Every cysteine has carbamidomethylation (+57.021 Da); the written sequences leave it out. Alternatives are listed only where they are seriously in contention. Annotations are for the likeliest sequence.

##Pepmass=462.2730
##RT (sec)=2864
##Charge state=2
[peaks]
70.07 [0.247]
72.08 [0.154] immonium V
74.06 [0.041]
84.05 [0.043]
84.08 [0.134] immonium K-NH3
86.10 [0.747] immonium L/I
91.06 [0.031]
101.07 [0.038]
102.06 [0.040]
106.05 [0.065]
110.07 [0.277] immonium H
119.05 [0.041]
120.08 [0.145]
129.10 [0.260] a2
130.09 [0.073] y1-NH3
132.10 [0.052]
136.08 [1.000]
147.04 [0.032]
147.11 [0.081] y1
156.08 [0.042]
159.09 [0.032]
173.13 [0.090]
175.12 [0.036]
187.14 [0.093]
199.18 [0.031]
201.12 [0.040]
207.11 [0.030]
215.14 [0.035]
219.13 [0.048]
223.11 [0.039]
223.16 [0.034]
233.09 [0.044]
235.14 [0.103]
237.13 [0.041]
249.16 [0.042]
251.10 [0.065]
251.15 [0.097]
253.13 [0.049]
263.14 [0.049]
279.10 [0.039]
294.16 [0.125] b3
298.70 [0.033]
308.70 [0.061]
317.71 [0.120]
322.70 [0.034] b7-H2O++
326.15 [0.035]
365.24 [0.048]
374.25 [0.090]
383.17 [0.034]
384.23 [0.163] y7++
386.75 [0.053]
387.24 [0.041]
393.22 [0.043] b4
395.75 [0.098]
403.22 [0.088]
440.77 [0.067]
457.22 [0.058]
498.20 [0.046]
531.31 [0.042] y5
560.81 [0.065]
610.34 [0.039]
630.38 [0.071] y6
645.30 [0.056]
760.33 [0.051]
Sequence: GVHVVLGDK, 95%
Modifications: none
Elemental formula: C41H70N12O12
Matched intensity: 36%
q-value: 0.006
Protein match: Electron transfer flavoprotein subunit beta (NEMVEDRAFT_v1g192806, A7SRQ1)
Protein's organism: Nematostella vectensis

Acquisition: Species: Nematostella vectensis. Conditions of this sample: material: whole polyps (3 females pooled); strain: North Carolina population; treatment: control (20 °C, normal conditions). Protease for the digest: trypsin. Note that the data were acquired on Q Exactive with HCD fragmentation.